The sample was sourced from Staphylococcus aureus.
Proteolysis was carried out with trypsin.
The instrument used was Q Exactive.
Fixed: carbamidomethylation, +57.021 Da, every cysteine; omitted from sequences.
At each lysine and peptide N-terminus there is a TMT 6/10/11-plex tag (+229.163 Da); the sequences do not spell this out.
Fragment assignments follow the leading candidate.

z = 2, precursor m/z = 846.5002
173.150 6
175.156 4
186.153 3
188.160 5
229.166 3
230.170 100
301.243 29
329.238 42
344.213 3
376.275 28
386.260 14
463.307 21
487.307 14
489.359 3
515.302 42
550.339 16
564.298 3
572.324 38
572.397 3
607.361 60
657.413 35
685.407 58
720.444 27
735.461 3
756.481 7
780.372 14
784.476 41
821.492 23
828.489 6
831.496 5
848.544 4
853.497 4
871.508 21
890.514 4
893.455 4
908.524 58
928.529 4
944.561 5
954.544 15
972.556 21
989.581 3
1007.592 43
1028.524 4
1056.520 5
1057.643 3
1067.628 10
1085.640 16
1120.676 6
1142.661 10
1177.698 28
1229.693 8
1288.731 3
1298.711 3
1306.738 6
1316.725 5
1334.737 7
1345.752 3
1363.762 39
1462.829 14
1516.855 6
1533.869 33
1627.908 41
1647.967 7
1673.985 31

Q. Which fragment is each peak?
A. [(376.275, "y(1) +K"), (463.307, "y(2) +S"), (550.339, "y(3) +S"), (607.361, "y(4) +G"), (720.444, "y(5) +I"), (821.492, "y(6) +T"), (908.524, "y(7) +S"), (1007.592, "y(8) +V"), (1120.676, "y(9) +I"), (1177.698, "y(10) +G"), (1306.738, "y(11) +E"), (1363.762, "y(12) +G"), (329.238, "b(1) +V"), (386.260, "b(2) +G"), (515.302, "b(3) +E"), (572.324, "b(4) +G"), (685.407, "b(5) +I"), (784.476, "b(6) +V"), (871.508, "b(7) +S"), (972.556, "b(8) +T"), (1085.640, "b(9) +I"), (1142.661, "b(10) +G"), (1229.693, "b(11) +S"), (1316.725, "b(12) +S"), (890.514, "y(7)-H2O"), (989.581, "y(8)-H2O"), (1288.731, "y(11)-H2O"), (1345.752, "y(12)-H2O"), (853.497, "b(7)-H2O"), (954.544, "b(8)-H2O"), (1067.628, "b(9)-H2O"), (1298.711, "b(12)-H2O"), (301.243, "a(1)"), (487.307, "a(3)"), (657.413, "a(5)"), (756.481, "a(6)"), (944.561, "a(8)"), (1057.643, "a(9)"), (230.170, "intact tag")]

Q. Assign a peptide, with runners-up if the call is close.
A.
1. VGEGIVSTIGSSK [confident, 99%]

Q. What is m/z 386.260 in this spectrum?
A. The m/z 386.260 peak is b(2), meaning the first 2 residues (VG), charge 1+.

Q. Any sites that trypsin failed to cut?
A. None present.

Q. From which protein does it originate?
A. Flotillin-like protein FloA (floA, Q99TS3), residues 174 to 186.